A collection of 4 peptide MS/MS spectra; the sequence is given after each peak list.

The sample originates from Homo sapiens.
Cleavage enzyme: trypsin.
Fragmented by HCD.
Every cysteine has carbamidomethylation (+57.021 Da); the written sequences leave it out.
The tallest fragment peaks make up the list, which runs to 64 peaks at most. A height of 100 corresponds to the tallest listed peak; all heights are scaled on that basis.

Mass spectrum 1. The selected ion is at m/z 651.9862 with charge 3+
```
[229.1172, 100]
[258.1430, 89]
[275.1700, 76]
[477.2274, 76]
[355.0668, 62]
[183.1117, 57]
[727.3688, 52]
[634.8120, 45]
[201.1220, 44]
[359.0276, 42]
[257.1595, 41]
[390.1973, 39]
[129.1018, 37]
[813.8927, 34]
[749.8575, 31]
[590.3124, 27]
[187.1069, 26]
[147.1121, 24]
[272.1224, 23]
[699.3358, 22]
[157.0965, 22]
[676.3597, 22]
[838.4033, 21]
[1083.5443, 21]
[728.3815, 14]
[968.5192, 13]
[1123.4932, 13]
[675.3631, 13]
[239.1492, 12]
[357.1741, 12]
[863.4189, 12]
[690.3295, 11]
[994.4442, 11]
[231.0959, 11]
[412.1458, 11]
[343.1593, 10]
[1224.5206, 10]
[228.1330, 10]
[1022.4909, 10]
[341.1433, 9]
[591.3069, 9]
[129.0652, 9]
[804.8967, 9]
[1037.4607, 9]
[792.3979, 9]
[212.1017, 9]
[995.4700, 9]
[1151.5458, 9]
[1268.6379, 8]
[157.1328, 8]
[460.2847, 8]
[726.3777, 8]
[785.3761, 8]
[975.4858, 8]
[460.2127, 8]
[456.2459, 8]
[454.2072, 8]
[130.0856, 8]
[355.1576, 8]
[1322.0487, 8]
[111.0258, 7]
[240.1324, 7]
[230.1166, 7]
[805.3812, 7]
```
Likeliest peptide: LDVGATEGQDLQHISN[Deamidated]QK
Reliability: 99%
Cleavages seen: 14 of 17
Peak annotations:
```
[229.1172, 100] [b(2)]
[258.1430, 89] [y(2)-NH3]
[275.1700, 76] [y(2)]
[477.2274, 76] [y(4)]
[355.0668, 62] [n/a]
[183.1117, 57] [n/a]
[727.3688, 52] [y(6)]
[634.8120, 45] [y(11)^2]
[201.1220, 44] [a(2)]
[359.0276, 42] [n/a]
[257.1595, 41] [y(2)-H2O]
[390.1973, 39] [y(3)]
[129.1018, 37] [y(1)-H2O]
[813.8927, 34] [y(15)^2]
[749.8575, 31] [y(13)^2]
[590.3124, 27] [y(5)]
[187.1069, 26] [n/a]
[147.1121, 24] [y(1)]
[272.1224, 23] [DVG internal]
[699.3358, 22] [y(12)^2]
[157.0965, 22] [VG internal]
[676.3597, 22] [n/a]
[838.4033, 21] [y(7)-NH3]
[1083.5443, 21] [y(9)]
[728.3815, 14] [n/a]
[968.5192, 13] [y(8)]
[1123.4932, 13] [n/a]
[675.3631, 13] [n/a]
[239.1492, 12] [n/a]
[357.1741, 12] [QDL internal]
[863.4189, 12] [y(16)^2]
[690.3295, 11] [y(12)-H2O^2]
[994.4442, 11] [n/a]
[231.0959, 11] [TE internal]
[412.1458, 11] [n/a]
[343.1593, 10] [DVGA internal]
[1224.5206, 10] [n/a]
[228.1330, 10] [VGA internal]
[1022.4909, 10] [n/a]
[341.1433, 9] [n/a]
[591.3069, 9] [n/a]
[129.0652, 9] [GA internal]
[804.8967, 9] [n/a]
[1037.4607, 9] [n/a]
[792.3979, 9] [n/a]
[212.1017, 9] [n/a]
[995.4700, 9] [n/a]
[1151.5458, 9] [n/a]
[1268.6379, 8] [n/a]
[157.1328, 8] [n/a]
[460.2847, 8] [n/a]
[726.3777, 8] [n/a]
[785.3761, 8] [y(14)^2]
[975.4858, 8] [n/a]
[460.2127, 8] [n/a]
[456.2459, 8] [b(5)]
[454.2072, 8] [n/a]
[130.0856, 8] [y(1)-NH3]
[355.1576, 8] [n/a]
[1322.0487, 8] [n/a]
[111.0258, 7] [n/a]
[240.1324, 7] [n/a]
[230.1166, 7] [y(4)-H2O^2]
[805.3812, 7] [y(15)-NH3^2]
```

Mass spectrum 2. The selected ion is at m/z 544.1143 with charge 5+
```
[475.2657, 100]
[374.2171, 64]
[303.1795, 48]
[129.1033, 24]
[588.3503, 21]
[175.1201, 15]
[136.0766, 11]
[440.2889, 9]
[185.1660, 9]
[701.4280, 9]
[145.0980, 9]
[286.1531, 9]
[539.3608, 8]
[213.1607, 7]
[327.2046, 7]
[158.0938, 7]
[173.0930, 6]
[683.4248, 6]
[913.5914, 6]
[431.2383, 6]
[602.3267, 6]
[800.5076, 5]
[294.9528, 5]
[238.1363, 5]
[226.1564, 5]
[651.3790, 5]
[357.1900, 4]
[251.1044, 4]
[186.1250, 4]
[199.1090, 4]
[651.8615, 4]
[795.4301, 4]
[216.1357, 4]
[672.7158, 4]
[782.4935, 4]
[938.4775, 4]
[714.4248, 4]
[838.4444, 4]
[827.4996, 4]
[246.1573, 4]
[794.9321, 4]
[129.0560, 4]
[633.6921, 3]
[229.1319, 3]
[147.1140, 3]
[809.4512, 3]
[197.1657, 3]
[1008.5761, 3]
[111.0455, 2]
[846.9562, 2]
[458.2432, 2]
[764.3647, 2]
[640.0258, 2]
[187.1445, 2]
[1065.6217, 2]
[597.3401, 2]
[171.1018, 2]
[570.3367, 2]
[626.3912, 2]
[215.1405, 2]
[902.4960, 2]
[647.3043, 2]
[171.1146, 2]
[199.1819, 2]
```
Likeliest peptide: TPKIVSGKDYNVTANSKLVIITAGAR
Reliability: 99%
Cleavages seen: 18 of 25
Peak annotations:
```
[475.2657, 100] [y(5)]
[374.2171, 64] [y(4)]
[303.1795, 48] [y(3)]
[129.1033, 24] [n/a]
[588.3503, 21] [y(6)]
[175.1201, 15] [y(1)]
[136.0766, 11] [immonium Y]
[440.2889, 9] [b(4)]
[185.1660, 9] [IV-CO internal]
[701.4280, 9] [y(7)]
[145.0980, 9] [TA-CO internal]
[286.1531, 9] [y(3)-NH3]
[539.3608, 8] [b(5)]
[213.1607, 7] [IV internal]
[327.2046, 7] [b(3)]
[158.0938, 7] [y(1)-NH3]
[173.0930, 6] [TA internal]
[683.4248, 6] [y(7)-H2O]
[913.5914, 6] [y(9)]
[431.2383, 6] [n/a]
[602.3267, 6] [b(11)^2]
[800.5076, 5] [y(8)]
[294.9528, 5] [n/a]
[238.1363, 5] [y(5)^2]
[226.1564, 5] [PK internal]
[651.3790, 5] [n/a]
[357.1900, 4] [y(4)-NH3]
[251.1044, 4] [n/a]
[186.1250, 4] [GK internal]
[199.1090, 4] [b(2)]
[651.8615, 4] [b(12)^2]
[795.4301, 4] [b(15)^2+i]
[216.1357, 4] [SK internal]
[672.7158, 4] [b(19)^3]
[782.4935, 4] [y(8)-H2O]
[938.4775, 4] [n/a]
[714.4248, 4] [n/a]
[838.4444, 4] [b(16)^2]
[827.4996, 4] [n/a]
[246.1573, 4] [y(2)]
[794.9321, 4] [b(15)^2]
[129.0560, 4] [n/a]
[633.6921, 3] [n/a]
[229.1319, 3] [y(2)-NH3]
[147.1140, 3] [n/a]
[809.4512, 3] [n/a]
[197.1657, 3] [n/a]
[1008.5761, 3] [b(19)^2]
[111.0455, 2] [n/a]
[846.9562, 2] [n/a]
[458.2432, 2] [y(5)-NH3]
[764.3647, 2] [n/a]
[640.0258, 2] [n/a]
[187.1445, 2] [IT-CO internal]
[1065.6217, 2] [n/a]
[597.3401, 2] [n/a]
[171.1018, 2] [n/a]
[570.3367, 2] [y(6)-H2O]
[626.3912, 2] [b(6)]
[215.1405, 2] [IT internal]
[902.4960, 2] [b(17)^2]
[647.3043, 2] [n/a]
[171.1146, 2] [a(2)]
[199.1819, 2] [n/a]
```

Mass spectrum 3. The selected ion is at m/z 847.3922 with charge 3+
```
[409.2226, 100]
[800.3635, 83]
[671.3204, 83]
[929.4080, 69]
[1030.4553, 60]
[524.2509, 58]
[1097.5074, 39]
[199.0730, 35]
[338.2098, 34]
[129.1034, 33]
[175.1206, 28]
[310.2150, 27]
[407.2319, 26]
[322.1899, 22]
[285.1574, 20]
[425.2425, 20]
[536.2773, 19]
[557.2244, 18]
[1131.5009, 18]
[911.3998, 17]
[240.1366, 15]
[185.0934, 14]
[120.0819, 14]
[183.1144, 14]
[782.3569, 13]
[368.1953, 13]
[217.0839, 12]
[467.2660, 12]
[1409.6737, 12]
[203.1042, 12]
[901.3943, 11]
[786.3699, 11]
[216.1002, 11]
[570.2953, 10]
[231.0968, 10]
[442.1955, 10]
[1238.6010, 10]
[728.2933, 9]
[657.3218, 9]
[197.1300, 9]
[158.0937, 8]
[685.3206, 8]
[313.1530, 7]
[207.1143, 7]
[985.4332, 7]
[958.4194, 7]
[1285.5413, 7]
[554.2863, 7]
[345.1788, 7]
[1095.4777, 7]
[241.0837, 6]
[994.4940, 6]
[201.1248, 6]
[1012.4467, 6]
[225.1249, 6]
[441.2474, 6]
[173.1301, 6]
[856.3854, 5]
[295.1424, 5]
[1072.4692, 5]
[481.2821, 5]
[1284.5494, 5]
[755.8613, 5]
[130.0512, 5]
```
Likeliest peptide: [Gln->pyro-Glu]-QLISEKPSQEDGNTTEEFDSFR
Reliability: 99%
Cleavages seen: 14 of 21
Peak annotations:
```
[409.2226, 100] [y(3)]
[800.3635, 83] [y(6)]
[671.3204, 83] [y(5)]
[929.4080, 69] [y(7)]
[1030.4553, 60] [y(8)]
[524.2509, 58] [y(4)]
[1097.5074, 39] [n/a]
[199.0730, 35] [SE-H2O internal]
[338.2098, 34] [b(3)]
[129.1034, 33] [n/a]
[175.1206, 28] [y(1)]
[310.2150, 27] [a(3)]
[407.2319, 26] [b(4)-H2O]
[322.1899, 22] [y(2)]
[285.1574, 20] [n/a]
[425.2425, 20] [b(4)]
[536.2773, 19] [b(5)-H2O]
[557.2244, 18] [PSQED internal]
[1131.5009, 18] [y(9)]
[911.3998, 17] [y(7)-H2O]
[240.1366, 15] [n/a]
[185.0934, 14] [PS internal]
[120.0819, 14] [immonium F]
[183.1144, 14] [IS-H2O internal]
[782.3569, 13] [y(6)-H2O]
[368.1953, 13] [n/a]
[217.0839, 12] [SE internal]
[467.2660, 12] [n/a]
[1409.6737, 12] [b(13)]
[203.1042, 12] [TT internal]
[901.3943, 11] [n/a]
[786.3699, 11] [n/a]
[216.1002, 11] [SQ internal]
[570.2953, 10] [n/a]
[231.0968, 10] [n/a]
[442.1955, 10] [PSQE internal]
[1238.6010, 10] [b(11)]
[728.2933, 9] [n/a]
[657.3218, 9] [n/a]
[197.1300, 9] [a(2)]
[158.0937, 8] [y(1)-NH3]
[685.3206, 8] [n/a]
[313.1530, 7] [PSQ internal]
[207.1143, 7] [b(2)-H2O]
[985.4332, 7] [y(17)-NH3^2]
[958.4194, 7] [n/a]
[1285.5413, 7] [y(11)-NH3]
[554.2863, 7] [b(5)]
[345.1788, 7] [SEK internal]
[1095.4777, 7] [n/a]
[241.0837, 6] [n/a]
[994.4940, 6] [n/a]
[201.1248, 6] [IS internal]
[1012.4467, 6] [y(8)-H2O]
[225.1249, 6] [b(2)]
[441.2474, 6] [KPSQ internal]
[173.1301, 6] [IS-CO internal]
[856.3854, 5] [n/a]
[295.1424, 5] [PSQ-H2O internal]
[1072.4692, 5] [n/a]
[481.2821, 5] [n/a]
[1284.5494, 5] [y(11)-H2O]
[755.8613, 5] [b(14)^2]
[130.0512, 5] [n/a]
```

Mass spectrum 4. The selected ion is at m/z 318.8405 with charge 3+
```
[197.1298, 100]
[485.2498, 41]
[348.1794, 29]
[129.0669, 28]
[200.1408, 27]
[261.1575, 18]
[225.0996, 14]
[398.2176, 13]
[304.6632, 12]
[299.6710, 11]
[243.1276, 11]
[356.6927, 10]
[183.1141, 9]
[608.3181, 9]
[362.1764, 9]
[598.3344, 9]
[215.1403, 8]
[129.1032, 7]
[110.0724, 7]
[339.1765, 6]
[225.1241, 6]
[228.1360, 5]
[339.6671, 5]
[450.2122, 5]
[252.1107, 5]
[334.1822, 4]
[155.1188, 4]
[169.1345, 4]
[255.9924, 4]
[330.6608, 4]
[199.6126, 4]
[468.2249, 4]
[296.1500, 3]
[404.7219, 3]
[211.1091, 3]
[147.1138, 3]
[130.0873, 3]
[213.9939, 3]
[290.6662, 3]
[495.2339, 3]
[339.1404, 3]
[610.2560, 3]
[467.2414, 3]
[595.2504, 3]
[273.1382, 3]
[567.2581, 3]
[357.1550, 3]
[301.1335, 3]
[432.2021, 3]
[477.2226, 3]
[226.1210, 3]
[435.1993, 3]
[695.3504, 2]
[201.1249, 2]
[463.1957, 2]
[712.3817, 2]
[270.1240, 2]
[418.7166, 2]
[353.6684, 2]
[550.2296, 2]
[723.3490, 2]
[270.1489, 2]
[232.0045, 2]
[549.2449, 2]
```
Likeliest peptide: EINLSHNK
Reliability: 99%
Cleavages seen: 6 of 7
Peak annotations:
```
[197.1298, 100] [n/a]
[485.2498, 41] [y(4)]
[348.1794, 29] [y(6)-NH3^2]
[129.0669, 28] [n/a]
[200.1408, 27] [n/a]
[261.1575, 18] [y(2)]
[225.0996, 14] [n/a]
[398.2176, 13] [y(3)]
[304.6632, 12] [n/a]
[299.6710, 11] [y(5)^2]
[243.1276, 11] [y(4)^2]
[356.6927, 10] [y(6)^2]
[183.1141, 9] [n/a]
[608.3181, 9] [n/a]
[362.1764, 9] [n/a]
[598.3344, 9] [y(5)]
[215.1403, 8] [a(2)]
[129.1032, 7] [y(1)-H2O]
[110.0724, 7] [immonium H]
[339.1765, 6] [n/a]
[225.1241, 6] [b(2)-H2O]
[228.1360, 5] [n/a]
[339.6671, 5] [n/a]
[450.2122, 5] [n/a]
[252.1107, 5] [n/a]
[334.1822, 4] [n/a]
[155.1188, 4] [n/a]
[169.1345, 4] [n/a]
[255.9924, 4] [n/a]
[330.6608, 4] [n/a]
[199.6126, 4] [y(3)^2]
[468.2249, 4] [y(4)-NH3]
[296.1500, 3] [n/a]
[404.7219, 3] [y(7)-NH3^2]
[211.1091, 3] [n/a]
[147.1138, 3] [y(1)]
[130.0873, 3] [y(1)-NH3]
[213.9939, 3] [n/a]
[290.6662, 3] [y(5)-H2O^2]
[495.2339, 3] [n/a]
[339.1404, 3] [SHN internal]
[610.2560, 3] [n/a]
[467.2414, 3] [y(4)-H2O]
[595.2504, 3] [n/a]
[273.1382, 3] [n/a]
[567.2581, 3] [n/a]
[357.1550, 3] [n/a]
[301.1335, 3] [n/a]
[432.2021, 3] [n/a]
[477.2226, 3] [n/a]
[226.1210, 3] [n/a]
[435.1993, 3] [n/a]
[695.3504, 2] [y(6)-NH3]
[201.1249, 2] [n/a]
[463.1957, 2] [n/a]
[712.3817, 2] [y(6)]
[270.1240, 2] [n/a]
[418.7166, 2] [n/a]
[353.6684, 2] [n/a]
[550.2296, 2] [n/a]
[723.3490, 2] [n/a]
[270.1489, 2] [n/a]
[232.0045, 2] [n/a]
[549.2449, 2] [n/a]
```